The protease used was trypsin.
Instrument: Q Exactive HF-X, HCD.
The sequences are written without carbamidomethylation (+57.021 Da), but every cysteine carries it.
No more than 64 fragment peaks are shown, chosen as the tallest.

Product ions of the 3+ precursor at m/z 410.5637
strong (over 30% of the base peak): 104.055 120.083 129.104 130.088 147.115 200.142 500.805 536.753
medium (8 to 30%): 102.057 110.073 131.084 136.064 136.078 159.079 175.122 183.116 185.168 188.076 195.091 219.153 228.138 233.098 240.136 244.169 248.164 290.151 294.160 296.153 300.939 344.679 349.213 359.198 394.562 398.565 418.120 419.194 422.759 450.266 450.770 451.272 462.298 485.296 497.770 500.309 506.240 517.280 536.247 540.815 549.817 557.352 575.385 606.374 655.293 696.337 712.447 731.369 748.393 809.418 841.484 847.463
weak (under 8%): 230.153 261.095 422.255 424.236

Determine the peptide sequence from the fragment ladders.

Given a precursor m/z of 410.5637 and a charge of 3+, the neutral mass equals 1228.669 Da.

Starting from water plus a proton (19.018), the y series reads from the C-terminus:
y1 147.115: +128.097 = K
y2 248.164: +101.049 = T
y3 349.213: +101.049 = T
y4 462.298: +113.085 = L/I
y5 575.385: +113.087 = L/I
y6 712.447: +137.062 = H
y7 841.484: +129.037 = E
Step from the final y ion to the whole peptide (MH+): 388.19 = an unresolved gap

For the b series, read from the N-terminus and start from a proton (1.007):
b2 261.095: +260.088 = a gap that fits E + M (order open)
b? 655.293: +394.198 = an unresolved gap

Between the cleavages of b 261.095 and y 841.484, by the precursor mass: 128.10 = K

Putting the steps together: [260.088 Da]KEHLLTTK. This is not a full sequence. Any L could be I.

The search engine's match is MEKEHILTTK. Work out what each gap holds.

The gap of 260.088 is ME, calculated 260.083.
Whole peptide: calculated 1228.649 Da, measured 1228.669.

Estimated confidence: 99%
Identified fragments: 147.12 -> y1 | 248.16 -> y2 | 349.21 -> y3 | 462.30 -> y4 | 575.39 -> y5 | 712.45 -> y6 | 841.48 -> y7 | 485.30 -> y8²⁺ | 549.82 -> y9²⁺ | 261.10 -> b2 | 655.29 -> b5 | 129.10 -> y1-H2O | 130.09 -> y1-NH3 | 230.15 -> y2-H2O | 540.82 -> y9-H2O²⁺ | 233.10 -> a2 | 102.06 -> imm. E | 104.06 -> imm. M | 110.07 -> imm. H